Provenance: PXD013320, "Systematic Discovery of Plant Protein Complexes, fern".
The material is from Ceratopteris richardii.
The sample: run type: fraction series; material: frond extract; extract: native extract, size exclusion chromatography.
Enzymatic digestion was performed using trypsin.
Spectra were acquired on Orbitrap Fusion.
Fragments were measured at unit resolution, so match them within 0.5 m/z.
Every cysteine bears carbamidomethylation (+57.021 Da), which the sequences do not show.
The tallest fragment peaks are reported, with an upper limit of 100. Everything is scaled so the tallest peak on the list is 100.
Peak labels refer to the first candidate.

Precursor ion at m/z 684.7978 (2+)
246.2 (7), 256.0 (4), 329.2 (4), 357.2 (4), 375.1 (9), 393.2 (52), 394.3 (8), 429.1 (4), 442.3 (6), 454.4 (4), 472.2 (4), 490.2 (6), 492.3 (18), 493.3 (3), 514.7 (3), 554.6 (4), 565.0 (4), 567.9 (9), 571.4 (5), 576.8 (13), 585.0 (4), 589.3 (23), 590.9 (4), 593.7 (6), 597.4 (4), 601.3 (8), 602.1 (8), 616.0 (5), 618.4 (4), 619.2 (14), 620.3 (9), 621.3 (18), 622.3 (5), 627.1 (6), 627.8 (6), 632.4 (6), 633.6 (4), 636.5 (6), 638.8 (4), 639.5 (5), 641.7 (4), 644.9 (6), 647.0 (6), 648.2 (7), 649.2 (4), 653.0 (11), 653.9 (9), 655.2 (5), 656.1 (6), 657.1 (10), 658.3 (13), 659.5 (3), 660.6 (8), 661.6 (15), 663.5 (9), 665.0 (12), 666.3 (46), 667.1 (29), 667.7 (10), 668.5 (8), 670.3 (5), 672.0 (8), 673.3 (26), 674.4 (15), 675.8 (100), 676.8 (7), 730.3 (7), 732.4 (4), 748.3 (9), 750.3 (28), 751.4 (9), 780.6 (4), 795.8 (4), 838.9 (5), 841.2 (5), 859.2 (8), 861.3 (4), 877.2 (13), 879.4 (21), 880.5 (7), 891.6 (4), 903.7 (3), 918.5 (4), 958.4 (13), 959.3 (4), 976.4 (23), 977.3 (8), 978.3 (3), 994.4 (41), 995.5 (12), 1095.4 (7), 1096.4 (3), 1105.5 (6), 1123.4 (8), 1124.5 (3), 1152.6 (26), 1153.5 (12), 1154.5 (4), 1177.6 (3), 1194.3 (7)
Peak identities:
393.2,y3 +FAR
492.3,y4 +V
621.3,y5 +E
750.3,y6 +E
879.4,y7 +E
994.4,y8 +D
1152.6,y10 +GT
576.8,y10++
375.1,b4
490.2,b5 +D
619.2,b6 +E
748.3,b7 +E
877.2,b8 +E
1123.4,b10 +VF
732.4,y6-H2O
861.3,y7-H2O
567.9,y10-H2O++
256.0,b3-H2O
357.2,b4-H2O
472.2,b5-H2O
730.3,b7-H2O
859.2,b8-H2O
958.4,b9-H2O
1105.5,b10-H2O
976.4,b9 or y8-H2O
675.8,p-H2O++
394.3,y3 M+1
493.3,y4 M+1
622.3,y5 M+1
751.4,y6 M+1
880.5,y7 M+1
959.3,b9-H2O M+1
995.5,y8 M+1
1124.5,b10 M+1
1153.5,y10 M+1
Peptide candidates:
1. DTGTDEEEVFAR - 0.99
Modified residues: none
Calculated monoisotopic mass: 1367.5841 Da
Precursor mass error: -2.2 ppm
Explained intensity: 51%
Backbone bonds with an ion: 8 of 11
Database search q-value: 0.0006
Protein match: Pyruvate, phosphate dikinase (KP509_21G000900, A0A8T2S8S2)
Location: 727-738
Protein's organism: Ceratopteris richardii
Neutral mass: 1367.581 Da
Residues whose order the peaks leave open: D1-T2, G3-T4, A11-R12